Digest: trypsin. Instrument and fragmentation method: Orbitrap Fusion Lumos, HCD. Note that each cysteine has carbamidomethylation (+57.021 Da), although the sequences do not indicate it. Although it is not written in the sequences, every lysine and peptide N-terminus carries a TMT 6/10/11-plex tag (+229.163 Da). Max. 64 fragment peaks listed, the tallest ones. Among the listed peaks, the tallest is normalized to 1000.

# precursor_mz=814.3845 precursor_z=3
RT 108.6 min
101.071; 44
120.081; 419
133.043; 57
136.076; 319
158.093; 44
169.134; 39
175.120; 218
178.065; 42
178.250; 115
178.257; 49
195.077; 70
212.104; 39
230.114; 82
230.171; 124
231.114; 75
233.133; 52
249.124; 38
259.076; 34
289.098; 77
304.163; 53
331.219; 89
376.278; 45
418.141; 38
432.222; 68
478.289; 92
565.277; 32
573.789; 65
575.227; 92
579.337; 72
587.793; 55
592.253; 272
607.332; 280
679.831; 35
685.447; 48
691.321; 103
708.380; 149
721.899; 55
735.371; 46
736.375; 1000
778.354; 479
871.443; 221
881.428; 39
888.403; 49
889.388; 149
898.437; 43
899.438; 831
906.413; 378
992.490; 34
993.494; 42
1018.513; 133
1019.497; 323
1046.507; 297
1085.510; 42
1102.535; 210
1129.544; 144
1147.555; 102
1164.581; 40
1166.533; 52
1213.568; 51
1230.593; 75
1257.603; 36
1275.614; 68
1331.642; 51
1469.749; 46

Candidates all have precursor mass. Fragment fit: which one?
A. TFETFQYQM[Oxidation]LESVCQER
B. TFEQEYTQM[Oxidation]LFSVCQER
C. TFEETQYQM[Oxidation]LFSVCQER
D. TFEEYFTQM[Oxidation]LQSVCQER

TFEEYFTQM[Oxidation]LQSVCQER, choice D. Number of matched b and y ions: 10 for A, 9 for B, 10 for C and 17 for D.

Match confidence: 99%
Interpreted peaks: 101.07 (immonium Q) | 120.08 (immonium F) | 133.04 (immonium C(cam)) | 136.08 (immonium Y) | 158.09 (y1-NH3) | 175.12 (y1) | 212.10 (int(TQ-H2O)) | 230.11 (int(TQ)) | 230.17 (intact tag) | 231.11 (int(FT-H2O)) | 249.12 (int(FT)) | 289.10 (int(CQ)) | 304.16 (y2) | 331.22 (b1) | 418.14 (int(CQE)) | 432.22 (y3) | 478.29 (b2) | 575.23 (y4-NH3) | 579.34 (a3) | 592.25 (y4) | 607.33 (b3) | 691.32 (y5) | 708.38 (a4) | 736.38 (b4) | 778.35 (y6) | 871.44 (a5) | 881.43 (b5-H2O) | 888.40 (y7-H2O) | 889.39 (y7-NH3) | 899.44 (b5) | 906.41 (y7) | 1018.51 (a6) | 1019.50 (y8) | 1046.51 (b6) | 1102.54 (y9-CH4SO) | 1129.54 (b7-H2O) | 1147.56 (b7) | 1166.53 (y9) | 1230.59 (y10-CH4SO) | 1257.60 (b8-H2O) | 1275.61 (b8) | 1331.64 (y11-CH4SO)